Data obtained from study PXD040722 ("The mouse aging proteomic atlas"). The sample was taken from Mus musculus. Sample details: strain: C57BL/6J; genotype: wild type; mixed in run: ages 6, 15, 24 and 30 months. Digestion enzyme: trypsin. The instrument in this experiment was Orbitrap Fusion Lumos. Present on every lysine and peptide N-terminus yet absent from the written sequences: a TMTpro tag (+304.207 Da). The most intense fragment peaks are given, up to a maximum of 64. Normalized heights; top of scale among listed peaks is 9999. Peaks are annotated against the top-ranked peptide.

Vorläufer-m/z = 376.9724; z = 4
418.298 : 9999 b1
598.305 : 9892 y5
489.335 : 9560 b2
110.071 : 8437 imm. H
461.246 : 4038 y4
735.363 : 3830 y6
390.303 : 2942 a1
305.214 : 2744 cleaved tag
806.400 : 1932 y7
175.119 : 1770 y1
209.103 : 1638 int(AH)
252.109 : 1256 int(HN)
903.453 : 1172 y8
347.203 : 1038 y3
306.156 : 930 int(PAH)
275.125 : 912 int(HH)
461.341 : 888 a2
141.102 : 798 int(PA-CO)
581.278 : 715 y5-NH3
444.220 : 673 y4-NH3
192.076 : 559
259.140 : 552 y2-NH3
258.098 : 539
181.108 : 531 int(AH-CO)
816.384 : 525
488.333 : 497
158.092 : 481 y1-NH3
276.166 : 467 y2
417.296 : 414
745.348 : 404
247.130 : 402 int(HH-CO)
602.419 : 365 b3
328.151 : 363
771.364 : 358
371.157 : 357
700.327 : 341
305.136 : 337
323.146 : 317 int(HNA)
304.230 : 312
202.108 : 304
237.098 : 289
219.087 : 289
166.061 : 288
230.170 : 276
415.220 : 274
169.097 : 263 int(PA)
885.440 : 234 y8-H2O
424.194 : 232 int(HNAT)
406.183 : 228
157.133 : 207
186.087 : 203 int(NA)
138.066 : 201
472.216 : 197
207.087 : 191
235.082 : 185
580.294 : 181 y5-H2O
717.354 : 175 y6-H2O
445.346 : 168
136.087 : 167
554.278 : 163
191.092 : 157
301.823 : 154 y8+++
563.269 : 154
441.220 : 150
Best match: LALPAHHNATR
Est. probability: 99%
Alternatives: none
Mods: only the fixed ones
Formula: C60[13C]7H110N20[15N]2O17
Calculated monoisotopic mass: 1503.8595 Da
Precursor error: +0.7 ppm
Precursor neutral mass: 1503.860 Da